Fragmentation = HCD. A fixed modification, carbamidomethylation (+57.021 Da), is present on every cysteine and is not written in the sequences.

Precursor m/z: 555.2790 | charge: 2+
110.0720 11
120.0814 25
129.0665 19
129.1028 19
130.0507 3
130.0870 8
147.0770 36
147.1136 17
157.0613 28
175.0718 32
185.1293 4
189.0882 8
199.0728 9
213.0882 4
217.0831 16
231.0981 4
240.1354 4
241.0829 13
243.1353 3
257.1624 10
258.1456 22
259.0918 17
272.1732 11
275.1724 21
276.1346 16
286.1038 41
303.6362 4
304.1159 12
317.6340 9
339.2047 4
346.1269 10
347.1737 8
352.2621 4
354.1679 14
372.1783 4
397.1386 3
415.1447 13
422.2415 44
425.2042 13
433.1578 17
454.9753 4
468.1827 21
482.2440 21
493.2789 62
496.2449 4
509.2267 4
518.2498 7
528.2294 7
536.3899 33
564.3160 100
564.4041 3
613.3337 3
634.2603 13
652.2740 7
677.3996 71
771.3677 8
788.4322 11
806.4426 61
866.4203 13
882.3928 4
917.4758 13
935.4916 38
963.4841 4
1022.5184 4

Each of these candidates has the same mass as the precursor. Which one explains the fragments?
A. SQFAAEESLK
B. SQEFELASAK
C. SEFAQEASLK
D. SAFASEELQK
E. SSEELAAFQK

The answer is E. Matched b and y ion counts: 2 for A, 2 for B, 3 for C, 3 for D and 13 for E.

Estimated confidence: very high
Matched peaks:
y5: 564.3160
y6: 677.3996
y4: 493.2789
y7: 806.4426
y3: 422.2415
b3-H2O: 286.1038
y8: 935.4916
a2: 147.0770
b2: 175.0718
b2-H2O: 157.0613
Imm-F: 120.0814
y2-NH3: 258.1456
y2: 275.1724
y1-H2O: 129.1028
y1: 147.1136
internal EE: 259.0918
b4: 433.1578
internal SE: 217.0831
internal FQ: 276.1346
internal EEL-H2O: 354.1679
y8-H2O: 917.4758
b4-H2O: 415.1447
internal EE-H2O: 241.0829
b3: 304.1159
y7-H2O: 788.4322
internal SEE: 346.1269
y2-H2O: 257.1624
internal SE-H2O: 199.0728
y1-NH3: 130.0870
internal AFQ: 347.1737
internal SE-CO: 189.0882
b5-H2O: 528.2294
internal EE-CO: 231.0981
y6++: 339.2047
internal LA: 185.1293
y9: 1022.5184
internal EEL: 372.1783
internal EL: 243.1353